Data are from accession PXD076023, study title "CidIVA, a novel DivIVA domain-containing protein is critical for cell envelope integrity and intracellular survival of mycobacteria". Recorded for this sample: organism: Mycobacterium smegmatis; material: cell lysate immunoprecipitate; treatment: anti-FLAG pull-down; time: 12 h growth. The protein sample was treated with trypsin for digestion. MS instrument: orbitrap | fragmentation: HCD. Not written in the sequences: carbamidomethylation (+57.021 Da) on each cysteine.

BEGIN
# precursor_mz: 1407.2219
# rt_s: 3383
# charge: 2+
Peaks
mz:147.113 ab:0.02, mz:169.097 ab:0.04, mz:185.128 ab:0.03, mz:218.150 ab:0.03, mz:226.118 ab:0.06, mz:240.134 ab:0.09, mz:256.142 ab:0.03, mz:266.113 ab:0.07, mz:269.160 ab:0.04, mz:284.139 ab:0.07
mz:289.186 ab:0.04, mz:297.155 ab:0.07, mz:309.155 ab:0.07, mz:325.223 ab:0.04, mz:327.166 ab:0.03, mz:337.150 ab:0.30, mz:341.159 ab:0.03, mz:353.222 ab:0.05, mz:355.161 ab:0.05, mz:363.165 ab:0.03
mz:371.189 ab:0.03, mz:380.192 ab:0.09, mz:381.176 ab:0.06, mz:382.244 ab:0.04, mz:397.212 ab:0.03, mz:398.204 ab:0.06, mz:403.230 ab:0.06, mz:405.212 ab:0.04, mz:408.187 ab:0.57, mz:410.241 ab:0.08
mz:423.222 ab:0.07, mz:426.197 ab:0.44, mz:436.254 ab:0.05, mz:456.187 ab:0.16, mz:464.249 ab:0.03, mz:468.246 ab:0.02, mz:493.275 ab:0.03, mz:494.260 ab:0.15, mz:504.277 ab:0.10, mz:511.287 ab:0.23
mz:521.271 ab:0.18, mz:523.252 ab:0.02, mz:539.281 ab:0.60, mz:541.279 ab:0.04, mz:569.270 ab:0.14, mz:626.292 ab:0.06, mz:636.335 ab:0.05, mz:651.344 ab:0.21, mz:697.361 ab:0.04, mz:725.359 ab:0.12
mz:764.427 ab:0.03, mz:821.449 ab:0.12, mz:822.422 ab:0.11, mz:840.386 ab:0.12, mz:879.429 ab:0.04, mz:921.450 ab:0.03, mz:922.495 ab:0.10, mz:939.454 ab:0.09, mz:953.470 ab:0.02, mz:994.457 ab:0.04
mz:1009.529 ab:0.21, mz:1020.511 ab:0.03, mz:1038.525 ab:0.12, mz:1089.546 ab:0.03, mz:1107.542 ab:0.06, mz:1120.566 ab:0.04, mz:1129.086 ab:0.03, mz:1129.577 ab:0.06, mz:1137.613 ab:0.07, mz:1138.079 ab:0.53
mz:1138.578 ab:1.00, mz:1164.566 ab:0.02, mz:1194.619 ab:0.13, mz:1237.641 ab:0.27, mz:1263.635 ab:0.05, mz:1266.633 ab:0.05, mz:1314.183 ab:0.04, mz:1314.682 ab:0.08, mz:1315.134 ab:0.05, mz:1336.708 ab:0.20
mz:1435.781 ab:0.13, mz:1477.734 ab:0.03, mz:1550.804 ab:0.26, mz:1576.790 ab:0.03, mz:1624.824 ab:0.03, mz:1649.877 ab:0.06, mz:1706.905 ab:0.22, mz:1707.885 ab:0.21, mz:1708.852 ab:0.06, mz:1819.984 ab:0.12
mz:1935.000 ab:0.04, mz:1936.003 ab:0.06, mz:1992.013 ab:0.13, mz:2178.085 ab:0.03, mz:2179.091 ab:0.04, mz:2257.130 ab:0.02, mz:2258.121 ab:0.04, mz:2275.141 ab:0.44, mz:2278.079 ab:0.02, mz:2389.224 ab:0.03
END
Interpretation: EGPAALPWGDLGVDVVVESTGIFTNAAK (prob. 50%); alternatively EGPAALPWGDLGVDVVVESTGLFTNAAK (prob. 50%)
Mass alone cannot separate the I and L versions.
Observed mass: 2812.429 Da
Peak labels for the leading candidate:
* 147.113 = y1+
* 169.097 = int. PA
* 185.128 = int. AL
* 218.150 = y2+
* 226.118 = int. GPA
* 240.134 = int. PAA
* 256.142 = int. PW-CO
* 266.113 = b3-H2O+
* 284.139 = int. PW
* 289.186 = y3+
* 297.155 = int. GPAA
* 327.166 = a4+
* 337.150 = b4-H2O+
* 341.159 = int. PWG
* 355.161 = b4+
* 363.165 = int. FTN
* 371.189 = int. GVDV
* 398.204 = a5+
* 403.230 = y4+
* 408.187 = b5-H2O+
* 426.197 = b5+
* 456.187 = int. PWGD
* 504.277 = y5+
* 511.287 = a6+
* 521.271 = b6-H2O+
* 539.281 = b6+
* 569.270 = int. PWGDL
* 626.292 = int. PWGDLG
* 636.335 = b7+
* 651.344 = y6+
* 764.427 = y7+
* 821.449 = y8+
* 822.422 = b8+
* 879.429 = b9+
* 922.495 = y9+
* 994.457 = b10+
* 1009.529 = y10+
* 1089.546 = y21++
* 1107.542 = b11+
* 1120.566 = y11-H2O+
* 1129.086 = y22-H2O++
* 1129.577 = y22-NH3++
* 1138.079 = y22++
* 1138.578 = y11+
* 1164.566 = b12+
* 1194.619 = y23++
* 1237.641 = y12+
* 1263.635 = b13+
* 1314.183 = y26++
* 1314.682 = y26++ iso1
* 1336.708 = y13+
* 1435.781 = y14+
* 1477.734 = b15+
* 1550.804 = y15+
* 1576.790 = b16+
* 1649.877 = y16+
* 1706.905 = y17+
* 1819.984 = y18+
* 1935.000 = y19+
* 1936.003 = y19+ iso1
* 1992.013 = y20+
* 2178.085 = y21+
* 2179.091 = y21+ iso1
* 2257.130 = y22-H2O+
* 2258.121 = y22-NH3+
* 2275.141 = y22+